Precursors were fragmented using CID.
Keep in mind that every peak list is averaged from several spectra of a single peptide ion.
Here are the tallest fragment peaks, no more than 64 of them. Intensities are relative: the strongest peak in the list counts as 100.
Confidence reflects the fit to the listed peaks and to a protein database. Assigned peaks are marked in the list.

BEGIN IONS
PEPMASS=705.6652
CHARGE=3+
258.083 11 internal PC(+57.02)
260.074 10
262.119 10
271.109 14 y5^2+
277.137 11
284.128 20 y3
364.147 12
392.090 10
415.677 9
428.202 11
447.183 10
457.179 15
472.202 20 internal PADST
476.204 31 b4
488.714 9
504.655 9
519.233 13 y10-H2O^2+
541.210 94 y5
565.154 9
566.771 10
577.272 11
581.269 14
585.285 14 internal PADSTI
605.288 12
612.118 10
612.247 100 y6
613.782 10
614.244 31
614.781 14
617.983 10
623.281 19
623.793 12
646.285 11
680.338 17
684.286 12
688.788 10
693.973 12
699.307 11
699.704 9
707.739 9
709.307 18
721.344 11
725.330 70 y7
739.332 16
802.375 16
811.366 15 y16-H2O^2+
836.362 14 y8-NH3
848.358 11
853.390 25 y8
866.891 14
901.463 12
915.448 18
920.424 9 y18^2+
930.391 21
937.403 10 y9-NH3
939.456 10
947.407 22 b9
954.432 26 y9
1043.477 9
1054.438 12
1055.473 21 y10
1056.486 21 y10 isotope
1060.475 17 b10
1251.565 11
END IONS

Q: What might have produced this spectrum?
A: FQAEPADSTITTQIAPC(+57.02)AGH (prob. 99%)

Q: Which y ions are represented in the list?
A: y3, y5, y6, y7, y8, y9, y10 and y18.

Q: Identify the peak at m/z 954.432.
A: m/z 954.432: y9, the last 9 residues (TQIAPCAGH), charge 1+.

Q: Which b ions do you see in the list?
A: b4, b9 and b10.

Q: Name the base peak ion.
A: Ion: y6. m/z: 612.247. Corresponds to the last 6 residues (APCAGH), charge 1+.